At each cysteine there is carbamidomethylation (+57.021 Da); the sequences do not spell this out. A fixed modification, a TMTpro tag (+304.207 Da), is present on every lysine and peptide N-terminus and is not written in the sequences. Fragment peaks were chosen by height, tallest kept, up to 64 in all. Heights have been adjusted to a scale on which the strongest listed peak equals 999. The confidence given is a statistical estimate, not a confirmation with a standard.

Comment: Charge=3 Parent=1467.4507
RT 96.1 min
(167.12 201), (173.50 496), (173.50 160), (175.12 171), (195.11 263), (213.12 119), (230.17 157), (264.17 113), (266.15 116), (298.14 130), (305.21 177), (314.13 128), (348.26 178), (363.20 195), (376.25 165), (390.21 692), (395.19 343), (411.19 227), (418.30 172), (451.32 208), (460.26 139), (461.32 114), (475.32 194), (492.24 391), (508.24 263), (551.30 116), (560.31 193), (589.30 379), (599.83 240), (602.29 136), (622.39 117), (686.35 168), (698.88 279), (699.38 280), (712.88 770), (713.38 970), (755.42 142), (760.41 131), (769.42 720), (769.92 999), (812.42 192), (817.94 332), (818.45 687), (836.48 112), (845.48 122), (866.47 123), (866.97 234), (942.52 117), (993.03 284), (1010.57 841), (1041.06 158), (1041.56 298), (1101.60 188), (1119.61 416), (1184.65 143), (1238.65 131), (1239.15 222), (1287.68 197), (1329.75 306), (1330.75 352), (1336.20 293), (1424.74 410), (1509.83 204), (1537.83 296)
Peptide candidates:
- RPASEQAGPPELPPPPPPAEPPPTDLMPLPPLPLPDGSAR | probable
Mods: only the fixed ones
Molecular formula: C194[13C]7H316N48[15N]2O58S
Calculated monoisotopic mass: 4399.3211 Da
Precursor mass error: +2.1 ppm
Backbone bonds with an ion: 15 of 39
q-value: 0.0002
Order not fixed by the main ion series: P2-E5, Q6-G8, P10-E11, P15-E20, P21-M27, P28-L29, P30-L32, P33-L34, P35-D36, G37-A39
Interpreted peaks: 175.12 [y1] | 390.21 [y4] | 602.29 [y6] | 812.42 [y8] | 1119.61 [y11] | 560.31 [y11^2+] | 1329.75 [y13] | 1041.06 [y20^2+] | 461.32 [b1] | 845.48 [b5] | 1101.60 [b8] | 551.30 [b8^2+] | 599.83 [b9^2+] | 1424.74 [b11] | 712.88 [b11^2+] | 1537.83 [b12] | 769.42 [b12^2+] | 817.94 [b13^2+] | 866.47 [b14^2+] | 760.41 [b12-18^2+] | 1509.83 [a12] | 266.15 [internal PPA] | 298.14 [internal PAE] | 314.13 [internal PTD] | 363.20 [internal PPPA] | 395.19 [internal PPAE] | 411.19 [internal PPTD] | 460.26 [internal PPPPA] | 492.24 [internal PPPAE] | 508.24 [internal PPPTD] | 589.30 [internal PPPPAE] | 305.21 [tag ion] | 713.38 [b11^2+ 13C] | 769.92 [b12^2+ 13C] | 866.97 [b14^2+ 13C] | 1041.56 [y20^2+ 13C] | 1330.75 [y13 13C]

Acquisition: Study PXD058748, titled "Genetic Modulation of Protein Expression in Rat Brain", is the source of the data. The biological source of the sample is Rattus norvegicus. The sample: material: whole brain. The digest was prepared with trypsin. Tandem mass spectra were obtained on Orbitrap Fusion by means of HCD fragmentation.